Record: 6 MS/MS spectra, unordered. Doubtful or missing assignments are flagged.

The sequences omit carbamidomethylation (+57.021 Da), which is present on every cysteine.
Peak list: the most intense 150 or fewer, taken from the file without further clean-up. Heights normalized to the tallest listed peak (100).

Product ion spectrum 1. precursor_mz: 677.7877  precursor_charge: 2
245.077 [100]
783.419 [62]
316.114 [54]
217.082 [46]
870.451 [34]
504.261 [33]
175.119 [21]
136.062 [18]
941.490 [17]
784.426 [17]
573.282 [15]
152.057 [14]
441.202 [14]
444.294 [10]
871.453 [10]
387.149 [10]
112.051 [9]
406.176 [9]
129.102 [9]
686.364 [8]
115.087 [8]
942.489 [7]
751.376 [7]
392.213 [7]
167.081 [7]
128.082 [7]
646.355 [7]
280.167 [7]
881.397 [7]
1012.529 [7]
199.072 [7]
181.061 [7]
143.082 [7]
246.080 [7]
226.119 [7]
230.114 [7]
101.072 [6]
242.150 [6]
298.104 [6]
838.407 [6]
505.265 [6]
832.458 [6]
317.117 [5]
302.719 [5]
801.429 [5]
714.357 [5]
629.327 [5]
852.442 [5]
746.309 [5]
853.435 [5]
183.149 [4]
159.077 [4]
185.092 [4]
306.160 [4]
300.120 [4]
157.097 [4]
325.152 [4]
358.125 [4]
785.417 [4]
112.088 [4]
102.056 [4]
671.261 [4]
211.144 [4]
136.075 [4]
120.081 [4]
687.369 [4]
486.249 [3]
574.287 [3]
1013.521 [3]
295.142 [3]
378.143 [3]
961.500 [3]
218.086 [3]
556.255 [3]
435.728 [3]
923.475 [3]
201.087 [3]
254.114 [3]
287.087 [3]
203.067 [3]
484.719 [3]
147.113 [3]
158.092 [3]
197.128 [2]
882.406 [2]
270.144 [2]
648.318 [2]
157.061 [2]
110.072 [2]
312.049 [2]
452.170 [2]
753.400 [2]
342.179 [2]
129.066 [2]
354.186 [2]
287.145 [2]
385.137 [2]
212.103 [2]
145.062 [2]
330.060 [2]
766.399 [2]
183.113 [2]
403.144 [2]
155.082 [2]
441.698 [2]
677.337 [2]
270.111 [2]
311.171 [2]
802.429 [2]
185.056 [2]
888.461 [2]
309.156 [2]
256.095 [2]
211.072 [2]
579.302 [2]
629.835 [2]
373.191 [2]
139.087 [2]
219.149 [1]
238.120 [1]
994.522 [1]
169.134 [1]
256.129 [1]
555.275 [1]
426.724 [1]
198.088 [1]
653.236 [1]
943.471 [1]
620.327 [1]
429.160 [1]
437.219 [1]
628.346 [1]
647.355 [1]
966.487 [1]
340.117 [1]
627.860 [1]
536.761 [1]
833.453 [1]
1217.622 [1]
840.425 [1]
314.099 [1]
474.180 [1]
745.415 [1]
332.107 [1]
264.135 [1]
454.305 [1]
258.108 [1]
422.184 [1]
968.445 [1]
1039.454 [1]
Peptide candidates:
1. DEAASPLS[Phospho]PTMR (0.99)
Formula: C52H88N15O23PS; Protein: M protein, serotype 2.1 (NCU08962, Q7S7F2); Observed mass: 1353.561 Da; Order taken from the database: D1-E2, P6-L7, P9-T10
Explained peaks:
| m/z | ion |
|---|---|
| 102.056 | immonium E |
| 112.088 | immonium R-17 |
| 115.087 | AA-28 internal |
| 143.082 | AA internal |
| 157.097 | SP-28 internal |
| 158.092 | y1-17 |
| 159.077 | AS internal |
| 167.081 | SP-18 internal |
| 175.119 | y1 |
| 183.149 | PL-28 internal |
| 185.092 | SP internal |
| 201.087 | EA internal |
| 211.144 | PL internal |
| 212.103 | AAS-18 internal |
| 217.082 | a2 |
| 218.086 | a2 13C |
| 230.114 | AAS internal |
| 238.120 | ASP-18 internal |
| 245.077 | b2 |
| 246.080 | b2 13C |
| 256.129 | ASP internal |
| 298.104 | b3-18 |
| 306.160 | y2 |
| 316.114 | b3 |
| 317.117 | b3 13C |
| 378.143 | PLS[Phospho] internal |
| 387.149 | b4 |
| 392.213 | y7-98^2 |
| 435.728 | y8-98^2 |
| 441.202 | y7^2 |
| 474.180 | b5 |
| 484.719 | y8^2 |
| 486.249 | y4-18 |
| 504.261 | y4 |
| 505.265 | y4 13C |
| 573.282 | y5-98 |
| 574.287 | y5-98 13C |
| 671.261 | y5 |
| 686.364 | y6-98 |
| 687.369 | y6-98 13C |
| 783.419 | y7-98 |
| 784.426 | y7-98 13C |
| 870.451 | y8-98 |
| 871.453 | y8-98 13C |
| 881.397 | y7 |
| 882.406 | y7 13C |
| 941.490 | y9-98 |
| 942.489 | y9-98 13C |
| 1012.529 | y10-98 |

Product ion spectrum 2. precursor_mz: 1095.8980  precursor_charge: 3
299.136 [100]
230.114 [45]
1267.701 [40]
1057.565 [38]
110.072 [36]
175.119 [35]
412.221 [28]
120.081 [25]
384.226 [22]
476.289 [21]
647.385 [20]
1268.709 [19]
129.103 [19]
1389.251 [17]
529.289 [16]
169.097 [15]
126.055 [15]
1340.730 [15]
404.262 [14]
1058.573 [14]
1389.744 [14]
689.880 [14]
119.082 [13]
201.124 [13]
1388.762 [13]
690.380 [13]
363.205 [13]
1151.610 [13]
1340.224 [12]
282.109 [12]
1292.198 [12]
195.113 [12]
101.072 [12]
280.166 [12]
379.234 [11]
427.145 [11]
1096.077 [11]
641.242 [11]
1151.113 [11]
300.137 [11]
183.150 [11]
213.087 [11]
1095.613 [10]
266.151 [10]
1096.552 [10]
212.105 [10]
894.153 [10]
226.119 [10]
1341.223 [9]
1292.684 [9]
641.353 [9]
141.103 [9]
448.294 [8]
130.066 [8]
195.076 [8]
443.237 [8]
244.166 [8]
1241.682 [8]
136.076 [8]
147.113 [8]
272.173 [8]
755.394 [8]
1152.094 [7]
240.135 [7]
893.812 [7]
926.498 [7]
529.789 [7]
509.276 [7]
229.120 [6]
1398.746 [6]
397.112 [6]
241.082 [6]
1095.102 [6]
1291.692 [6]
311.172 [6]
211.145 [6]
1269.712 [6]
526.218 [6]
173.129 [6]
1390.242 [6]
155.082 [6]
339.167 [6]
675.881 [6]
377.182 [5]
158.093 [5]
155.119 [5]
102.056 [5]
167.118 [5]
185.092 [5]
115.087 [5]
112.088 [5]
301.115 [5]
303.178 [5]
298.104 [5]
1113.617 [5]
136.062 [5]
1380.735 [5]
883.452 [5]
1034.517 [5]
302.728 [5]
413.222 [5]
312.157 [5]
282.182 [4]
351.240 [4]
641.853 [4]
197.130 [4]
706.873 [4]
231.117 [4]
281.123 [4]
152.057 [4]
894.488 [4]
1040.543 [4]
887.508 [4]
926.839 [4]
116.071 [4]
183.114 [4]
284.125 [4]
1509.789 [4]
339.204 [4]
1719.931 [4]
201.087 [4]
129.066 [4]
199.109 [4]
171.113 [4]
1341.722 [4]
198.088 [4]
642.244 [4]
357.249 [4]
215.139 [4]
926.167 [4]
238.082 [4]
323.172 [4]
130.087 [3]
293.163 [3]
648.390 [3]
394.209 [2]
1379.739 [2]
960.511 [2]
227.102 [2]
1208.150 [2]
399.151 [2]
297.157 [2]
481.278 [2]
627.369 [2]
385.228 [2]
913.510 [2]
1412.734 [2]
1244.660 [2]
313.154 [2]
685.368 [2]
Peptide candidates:
1. TQS[Phospho]LPPPALPQLVAEQHMPIPPTDKDTKR (0.90)
Formula: C142H234N39O46PS; Protein: Nucleolar essential protein 1 (NCU02428, V5IKE3); Observed mass: 3284.672 Da; Order taken from the database: T1-Q2, P7-L9, P10-H17, P19-I20, P22-D24, K25-D26, T27-K28
Explained peaks:
| m/z | ion |
|---|---|
| 101.072 | immonium Q |
| 102.056 | immonium E |
| 110.072 | immonium H |
| 112.088 | immonium R-17 |
| 141.103 | PA-28 internal |
| 158.093 | y1-17 |
| 167.118 | PP-28 internal |
| 169.097 | PA internal |
| 171.113 | VA internal |
| 175.119 | y1 |
| 183.150 | LP-28 internal |
| 195.113 | PP internal |
| 199.109 | PT internal |
| 201.087 | AE internal |
| 211.145 | LP internal |
| 212.105 | b2-18 |
| 213.087 | b2-17 |
| 226.119 | PQ internal |
| 230.114 | b2 |
| 231.117 | b2 13C |
| 266.151 | PPA internal |
| 282.182 | PAL internal |
| 299.136 | b3-98 |
| 300.137 | b3-98 13C |
| 339.204 | LPQ internal |
| 363.205 | PPPA internal |
| 379.234 | PPAL internal |
| 397.112 | b3 |
| 404.262 | y3 |
| 412.221 | b4-98 |
| 413.222 | b4-98 13C |
| 476.289 | PPPAL internal |
| 509.276 | b5-98 |
| 529.289 | y9^2 |
| 529.789 | y9^2 13C |
| 647.385 | y5 |
| 648.390 | y5 13C |
| 887.508 | b9-98 |
| 960.511 | y8 |
| 1040.543 | y9-17 |
| 1057.565 | y9 |
| 1058.573 | y9 13C |
| 1151.113 | y20^2 |
| 1151.610 | y20^2 13C |
| 1267.701 | y11 |
| 1268.709 | y11 13C |
| 1269.712 | y11 13C2 |
| 1291.692 | y23^2 |
| 1292.198 | y23^2 13C |
| 1340.224 | y24^2 |
| 1340.730 | y24^2 13C |
| 1341.223 | y24^2 13C2 |
| 1341.722 | y24^2 13C3 |
| 1379.739 | y25-18^2 |
| 1380.735 | y12-18 |
| 1388.762 | y25^2 |
| 1398.746 | y12 |

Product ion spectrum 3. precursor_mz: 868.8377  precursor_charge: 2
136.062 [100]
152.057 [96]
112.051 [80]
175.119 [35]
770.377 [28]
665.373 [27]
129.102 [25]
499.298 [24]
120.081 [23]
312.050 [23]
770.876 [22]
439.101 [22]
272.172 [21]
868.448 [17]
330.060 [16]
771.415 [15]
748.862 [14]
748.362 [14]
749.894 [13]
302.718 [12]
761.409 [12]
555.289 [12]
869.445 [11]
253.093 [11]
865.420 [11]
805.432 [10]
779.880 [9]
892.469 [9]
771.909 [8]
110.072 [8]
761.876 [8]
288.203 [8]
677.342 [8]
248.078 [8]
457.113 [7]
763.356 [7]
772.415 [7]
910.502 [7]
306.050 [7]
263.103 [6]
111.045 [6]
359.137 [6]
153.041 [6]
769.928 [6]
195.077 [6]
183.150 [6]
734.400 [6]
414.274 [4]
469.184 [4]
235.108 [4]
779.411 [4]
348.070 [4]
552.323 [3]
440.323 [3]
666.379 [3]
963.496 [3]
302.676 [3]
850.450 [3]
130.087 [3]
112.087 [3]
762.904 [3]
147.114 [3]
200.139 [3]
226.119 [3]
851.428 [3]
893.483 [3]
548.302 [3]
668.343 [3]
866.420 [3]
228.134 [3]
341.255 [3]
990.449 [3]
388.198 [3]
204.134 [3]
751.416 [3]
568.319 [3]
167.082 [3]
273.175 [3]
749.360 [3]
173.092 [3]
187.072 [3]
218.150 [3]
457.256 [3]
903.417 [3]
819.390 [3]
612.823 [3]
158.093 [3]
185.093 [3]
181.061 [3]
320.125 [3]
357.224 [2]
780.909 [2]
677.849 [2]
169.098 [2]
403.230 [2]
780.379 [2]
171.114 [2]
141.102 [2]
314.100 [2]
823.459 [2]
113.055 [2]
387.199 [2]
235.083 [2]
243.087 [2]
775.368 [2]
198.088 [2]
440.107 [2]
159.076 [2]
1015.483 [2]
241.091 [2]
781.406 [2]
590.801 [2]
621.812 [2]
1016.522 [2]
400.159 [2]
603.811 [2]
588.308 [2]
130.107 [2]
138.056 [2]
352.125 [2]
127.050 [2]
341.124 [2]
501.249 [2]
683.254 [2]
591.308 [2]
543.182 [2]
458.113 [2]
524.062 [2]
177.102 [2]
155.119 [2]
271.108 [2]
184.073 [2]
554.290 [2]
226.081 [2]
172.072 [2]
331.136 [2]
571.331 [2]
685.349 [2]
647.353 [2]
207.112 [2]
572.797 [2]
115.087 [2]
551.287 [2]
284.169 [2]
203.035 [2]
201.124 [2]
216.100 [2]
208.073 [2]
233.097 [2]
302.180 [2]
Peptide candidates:
1. FDGNGSASAS[Phospho]PS[Phospho]PGGIR (0.60)
2. FDGNGSAS[Phospho]ASPS[Phospho]PGGIR (0.25)
3. FDGNGS[Phospho]ASASPS[Phospho]PGGIR (0.10)
Too few site-determining ions to place the modification firmly.
Protein: G/U mismatch-specific DNA glycosylase (NCU02098, Q7SDB2); Observed mass: 1735.661 Da
Explained peaks for the leading candidate:
| m/z | ion |
|---|---|
| 112.087 | immonium R-17 |
| 120.081 | immonium F |
| 158.093 | y1-17 |
| 175.119 | y1 |
| 235.108 | a2 |
| 263.103 | b2 |
| 288.203 | y2 |
| 320.125 | b3 |
| 499.298 | y5 |
| 568.319 | y6-98 |
| 665.373 | y7-98 |
| 666.379 | y7-98 13C |
| 763.356 | y7 |
| 903.417 | y9-98 |
| 990.449 | y10-98 |

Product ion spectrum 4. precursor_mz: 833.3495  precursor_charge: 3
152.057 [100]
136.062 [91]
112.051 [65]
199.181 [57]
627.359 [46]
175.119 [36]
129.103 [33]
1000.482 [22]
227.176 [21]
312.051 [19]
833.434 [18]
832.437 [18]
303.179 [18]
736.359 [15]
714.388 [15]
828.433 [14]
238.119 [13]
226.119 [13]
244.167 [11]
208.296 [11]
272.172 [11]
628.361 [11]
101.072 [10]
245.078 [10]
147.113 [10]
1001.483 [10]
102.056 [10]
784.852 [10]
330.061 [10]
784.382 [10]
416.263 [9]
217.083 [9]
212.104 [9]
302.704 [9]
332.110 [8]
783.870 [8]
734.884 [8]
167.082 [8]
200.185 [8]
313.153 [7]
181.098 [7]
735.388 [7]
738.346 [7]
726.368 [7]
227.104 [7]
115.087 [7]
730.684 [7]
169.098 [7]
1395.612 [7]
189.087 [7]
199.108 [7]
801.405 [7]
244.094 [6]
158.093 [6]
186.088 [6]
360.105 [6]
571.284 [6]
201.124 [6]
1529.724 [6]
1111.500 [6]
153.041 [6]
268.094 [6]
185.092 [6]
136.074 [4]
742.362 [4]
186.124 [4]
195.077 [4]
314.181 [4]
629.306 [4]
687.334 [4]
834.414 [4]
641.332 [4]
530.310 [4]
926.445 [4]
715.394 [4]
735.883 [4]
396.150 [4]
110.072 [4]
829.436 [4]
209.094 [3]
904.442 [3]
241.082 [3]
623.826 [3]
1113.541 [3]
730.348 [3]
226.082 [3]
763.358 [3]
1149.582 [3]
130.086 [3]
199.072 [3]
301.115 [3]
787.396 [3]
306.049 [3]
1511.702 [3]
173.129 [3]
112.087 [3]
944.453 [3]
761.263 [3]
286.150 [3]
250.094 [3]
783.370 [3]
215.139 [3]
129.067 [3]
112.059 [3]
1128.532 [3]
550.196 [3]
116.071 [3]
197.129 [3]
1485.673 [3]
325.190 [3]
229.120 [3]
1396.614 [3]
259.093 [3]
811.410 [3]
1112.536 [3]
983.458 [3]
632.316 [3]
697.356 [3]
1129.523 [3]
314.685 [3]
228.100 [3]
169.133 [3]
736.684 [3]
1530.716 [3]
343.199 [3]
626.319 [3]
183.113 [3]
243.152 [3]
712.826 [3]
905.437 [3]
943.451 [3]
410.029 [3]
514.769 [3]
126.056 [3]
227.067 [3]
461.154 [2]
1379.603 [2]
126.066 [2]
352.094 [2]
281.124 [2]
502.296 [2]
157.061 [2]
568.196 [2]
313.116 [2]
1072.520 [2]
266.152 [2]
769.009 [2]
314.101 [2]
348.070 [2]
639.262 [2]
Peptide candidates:
1. LLSEDEDGQTS[Phospho]DQGDNSPNLQR (0.45)
2. LLSEDEDGQT[Phospho]SDQGDNSPNLQR (0.35)
3. LLS[Phospho]EDEDGQTSDQGDNSPNLQR (0.15)
Too few site-determining ions to place the modification firmly.
Protein: ubiquitinyl hydrolase 1 (NCU01180, Q1K856); Observed mass: 2497.027 Da
Explained peaks for the leading candidate:
| m/z | ion |
|---|---|
| 101.072 | immonium Q |
| 102.056 | immonium E |
| 112.087 | immonium R-17 |
| 158.093 | y1-17 |
| 175.119 | y1 |
| 199.181 | a2 |
| 200.185 | a2 13C |
| 227.176 | b2 |
| 286.150 | y2-17 |
| 301.115 | DGQ internal |
| 303.179 | y2 |
| 314.101 | SED-18 internal |
| 314.181 | y5^2 |
| 314.685 | y5^2 13C |
| 325.190 | PNL internal |
| 332.110 | SED internal |
| 360.105 | DED internal |
| 416.263 | y3 |
| 461.154 | SEDE internal |
| 530.310 | y4 |
| 627.359 | y5 |
| 628.361 | y5 13C |
| 697.356 | y6-17 |
| 714.388 | y6 |
| 715.394 | y6 13C |
| 811.410 | y7-17 |
| 828.433 | y7 |
| 829.436 | y7 13C |
| 926.445 | y8-17 |
| 943.451 | y8 |
| 944.453 | y8 13C |
| 983.458 | y9-17 |
| 1000.482 | y9 |
| 1001.483 | y9 13C |
| 1111.500 | y10-17 |
| 1128.532 | y10 |

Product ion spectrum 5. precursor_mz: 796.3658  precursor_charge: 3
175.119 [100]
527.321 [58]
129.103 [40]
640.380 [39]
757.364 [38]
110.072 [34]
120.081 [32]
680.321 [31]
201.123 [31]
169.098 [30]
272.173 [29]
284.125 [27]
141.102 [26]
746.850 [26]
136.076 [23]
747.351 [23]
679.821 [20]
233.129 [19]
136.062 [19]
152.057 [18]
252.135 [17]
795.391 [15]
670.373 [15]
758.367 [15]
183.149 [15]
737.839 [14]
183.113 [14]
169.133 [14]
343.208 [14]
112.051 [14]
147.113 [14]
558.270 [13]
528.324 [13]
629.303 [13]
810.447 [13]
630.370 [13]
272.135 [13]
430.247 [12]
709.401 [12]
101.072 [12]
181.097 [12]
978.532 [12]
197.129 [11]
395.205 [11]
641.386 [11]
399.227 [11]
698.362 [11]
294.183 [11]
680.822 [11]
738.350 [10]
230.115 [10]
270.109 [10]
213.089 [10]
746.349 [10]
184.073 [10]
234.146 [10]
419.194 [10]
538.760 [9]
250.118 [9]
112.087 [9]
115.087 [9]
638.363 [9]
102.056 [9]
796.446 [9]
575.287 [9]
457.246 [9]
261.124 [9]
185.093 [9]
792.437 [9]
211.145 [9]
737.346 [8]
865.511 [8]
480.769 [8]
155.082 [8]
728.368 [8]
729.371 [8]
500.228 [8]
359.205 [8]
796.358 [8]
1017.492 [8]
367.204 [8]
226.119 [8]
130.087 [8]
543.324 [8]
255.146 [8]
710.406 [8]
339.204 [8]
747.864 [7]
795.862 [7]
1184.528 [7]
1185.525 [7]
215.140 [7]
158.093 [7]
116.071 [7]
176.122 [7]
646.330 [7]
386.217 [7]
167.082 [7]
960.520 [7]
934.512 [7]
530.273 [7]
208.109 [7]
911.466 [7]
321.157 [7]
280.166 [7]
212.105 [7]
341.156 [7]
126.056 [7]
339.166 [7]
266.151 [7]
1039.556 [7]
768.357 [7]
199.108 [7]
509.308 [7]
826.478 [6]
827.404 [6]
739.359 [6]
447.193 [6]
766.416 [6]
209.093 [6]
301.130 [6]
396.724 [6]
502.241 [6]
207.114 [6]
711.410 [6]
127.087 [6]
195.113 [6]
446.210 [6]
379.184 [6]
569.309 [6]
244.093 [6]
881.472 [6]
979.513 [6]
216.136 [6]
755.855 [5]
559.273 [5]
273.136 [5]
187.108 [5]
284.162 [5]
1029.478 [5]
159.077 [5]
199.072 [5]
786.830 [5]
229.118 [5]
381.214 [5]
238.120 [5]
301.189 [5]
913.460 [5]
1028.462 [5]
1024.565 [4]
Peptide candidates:
1. TGVHYAQPYLT[Phospho]PATS[Phospho]PLSAPR (0.95)
Formula: C101H157N27O36P2; Protein: Glycerophosphocholine phosphodiesterase Gde1 (NCU01747, Q1K5R7); Observed mass: 2386.076 Da; Order taken from the database: T1-G2, V3-H4, P8-Y9, L10-T11, P12-S15
Explained peaks:
| m/z | ion |
|---|---|
| 101.072 | immonium Q |
| 110.072 | immonium H |
| 112.087 | immonium R-17 |
| 136.076 | immonium Y |
| 158.093 | y1-17 |
| 159.077 | b2 |
| 175.119 | y1 |
| 176.122 | y1 13C |
| 207.114 | y4-17^2 |
| 255.146 | y2-17 |
| 272.173 | y2 |
| 343.208 | y3 |
| 379.184 | b7^2 |
| 395.205 | b4 |
| 419.194 | b8-17^2 |
| 430.247 | y4 |
| 446.210 | y8-17^2 |
| 500.228 | HYAQ internal |
| 530.273 | a5 |
| 538.760 | y10^2 |
| 543.324 | y5 |
| 558.270 | b5 |
| 559.273 | b5 13C |
| 629.303 | b6 |
| 640.380 | y6 |
| 641.386 | y6 13C |
| 709.401 | y7-98 |
| 710.406 | y7-98 13C |
| 711.410 | y7-98 13C2 |
| 729.371 | a7 |
| 757.364 | b7 |
| 758.367 | b7 13C |
| 810.447 | y8-98 |
| 881.472 | y9-98 |
| 978.532 | y10-98 |
| 1017.492 | b9 |

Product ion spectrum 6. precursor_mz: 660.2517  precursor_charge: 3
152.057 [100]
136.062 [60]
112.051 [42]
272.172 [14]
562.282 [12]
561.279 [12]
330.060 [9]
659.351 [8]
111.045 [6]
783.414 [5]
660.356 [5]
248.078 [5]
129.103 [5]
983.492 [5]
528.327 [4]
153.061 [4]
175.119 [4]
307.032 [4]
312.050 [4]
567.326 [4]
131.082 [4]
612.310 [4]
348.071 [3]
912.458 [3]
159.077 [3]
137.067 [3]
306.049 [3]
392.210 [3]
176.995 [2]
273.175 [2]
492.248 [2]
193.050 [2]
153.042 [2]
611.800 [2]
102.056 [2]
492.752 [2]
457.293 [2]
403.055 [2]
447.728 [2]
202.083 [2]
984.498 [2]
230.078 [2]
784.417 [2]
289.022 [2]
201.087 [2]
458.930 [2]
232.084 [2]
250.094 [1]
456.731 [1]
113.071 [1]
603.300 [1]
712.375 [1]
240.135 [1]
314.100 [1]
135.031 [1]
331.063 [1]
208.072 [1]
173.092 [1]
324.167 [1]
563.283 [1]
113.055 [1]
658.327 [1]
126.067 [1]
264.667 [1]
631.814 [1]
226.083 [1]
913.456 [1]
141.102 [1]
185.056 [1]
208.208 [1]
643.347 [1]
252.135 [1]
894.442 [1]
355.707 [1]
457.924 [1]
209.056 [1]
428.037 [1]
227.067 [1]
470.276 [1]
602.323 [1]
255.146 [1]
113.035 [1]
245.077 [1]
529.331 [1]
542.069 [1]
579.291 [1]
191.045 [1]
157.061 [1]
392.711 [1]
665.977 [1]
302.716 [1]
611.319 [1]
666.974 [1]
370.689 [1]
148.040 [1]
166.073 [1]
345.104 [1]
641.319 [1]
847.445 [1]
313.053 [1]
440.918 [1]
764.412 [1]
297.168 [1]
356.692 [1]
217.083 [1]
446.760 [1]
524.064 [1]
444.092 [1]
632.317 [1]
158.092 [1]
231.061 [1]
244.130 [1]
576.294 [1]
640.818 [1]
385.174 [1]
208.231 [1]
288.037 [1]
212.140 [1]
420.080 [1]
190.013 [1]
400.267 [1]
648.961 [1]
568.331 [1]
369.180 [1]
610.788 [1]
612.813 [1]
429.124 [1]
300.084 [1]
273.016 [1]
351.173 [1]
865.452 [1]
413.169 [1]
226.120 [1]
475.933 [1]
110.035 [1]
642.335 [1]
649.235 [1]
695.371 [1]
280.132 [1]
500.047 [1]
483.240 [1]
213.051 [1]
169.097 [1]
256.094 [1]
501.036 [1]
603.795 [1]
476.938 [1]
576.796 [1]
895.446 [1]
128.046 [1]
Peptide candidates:
1. ASNDDES[Phospho]VAEAS[Phospho]DAGKPR (0.65)
2. AS[Phospho]NDDESVAEAS[Phospho]DAGKPR (0.25)
Too few site-determining ions to place the modification firmly.
Protein: RNA binding effector protein Scp160 (NCU03897, V5IM50); Observed mass: 1977.733 Da
Explained peaks for the leading candidate:
| m/z | ion |
|---|---|
| 102.056 | immonium E |
| 131.082 | a2 |
| 158.092 | y1-17 |
| 159.077 | b2 |
| 175.119 | y1 |
| 255.146 | y2-17 |
| 256.094 | b3-17 |
| 264.667 | y5^2 |
| 272.172 | y2 |
| 273.175 | y2 13C |
| 356.692 | y7-98^2 |
| 392.210 | y8-98^2 |
| 392.711 | y8-98^2 13C |
| 400.267 | y3 |
| 456.731 | y9-98^2 |
| 457.293 | y4 |
| 492.248 | y10-98^2 |
| 492.752 | y10-98^2 13C |
| 528.327 | y5 |
| 529.331 | y5 13C |
| 643.347 | y6 |
| 712.375 | y7-98 |
| 783.414 | y8-98 |
| 784.417 | y8-98 13C |
| 912.458 | y9-98 |
| 913.456 | y9-98 13C |
| 983.492 | y10-98 |
| 984.498 | y10-98 13C |

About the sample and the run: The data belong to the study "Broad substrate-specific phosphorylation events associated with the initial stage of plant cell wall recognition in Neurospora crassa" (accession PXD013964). Taxonomy: Neurospora crassa. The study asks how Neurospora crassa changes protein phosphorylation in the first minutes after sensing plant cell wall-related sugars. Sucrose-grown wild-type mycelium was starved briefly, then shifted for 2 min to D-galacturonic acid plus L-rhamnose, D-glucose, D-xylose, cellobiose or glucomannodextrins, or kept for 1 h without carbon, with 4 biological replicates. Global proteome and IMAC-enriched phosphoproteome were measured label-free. The peptides come from proteins digested with trypsin. Acquisition instrument: Q Exactive.